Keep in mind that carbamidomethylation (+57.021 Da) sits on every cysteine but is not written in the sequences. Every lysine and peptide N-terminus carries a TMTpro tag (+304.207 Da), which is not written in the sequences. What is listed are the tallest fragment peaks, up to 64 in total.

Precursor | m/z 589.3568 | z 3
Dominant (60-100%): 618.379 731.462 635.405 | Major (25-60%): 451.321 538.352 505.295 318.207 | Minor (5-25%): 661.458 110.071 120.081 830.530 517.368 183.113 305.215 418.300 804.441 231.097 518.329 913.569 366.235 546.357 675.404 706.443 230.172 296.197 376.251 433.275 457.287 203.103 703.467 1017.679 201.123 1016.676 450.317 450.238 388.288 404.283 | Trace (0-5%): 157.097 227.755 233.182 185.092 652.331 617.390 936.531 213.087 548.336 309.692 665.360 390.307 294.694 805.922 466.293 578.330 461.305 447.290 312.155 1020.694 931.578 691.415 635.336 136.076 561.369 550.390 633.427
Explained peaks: 451.321: y1; 538.352: y2; 635.405: y3; 318.207: y3++; 706.443: y4; 936.531: y6; 376.251: b1; 505.295: b2; 618.379: b3; 731.462: b4; 830.530: b5; 931.578: b6; 617.390: y3-H2O; 309.692: y3-NH3++; 913.569: b6-H2O; 703.467: a4; 157.097: internal PS-CO; 183.113: internal VT-H2O; 185.092: internal PS; 201.123: internal VT; 203.103: internal TE-CO; 213.087: internal TE-H2O; 231.097: internal TE; 305.215: tag ion
Sequence: AELLVTEAPSK (99%)
PTMs: only the fixed ones | Formula: C67[13C]14H138N14[15N]4O24 | Theoretical neutral mass: 1765.0482 Da | Precursor mass error: +0.2 ppm | Explained intensity: 66% | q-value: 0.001 | Residues the ladder does not order: none

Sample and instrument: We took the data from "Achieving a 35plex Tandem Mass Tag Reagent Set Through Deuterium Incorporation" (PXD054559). Sample source (organism): Homo sapiens. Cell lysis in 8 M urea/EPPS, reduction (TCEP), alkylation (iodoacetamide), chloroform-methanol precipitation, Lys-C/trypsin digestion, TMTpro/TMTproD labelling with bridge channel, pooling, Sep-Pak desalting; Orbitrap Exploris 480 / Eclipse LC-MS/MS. Cleavage enzyme: trypsin. MS/MS fragmentation: HCD.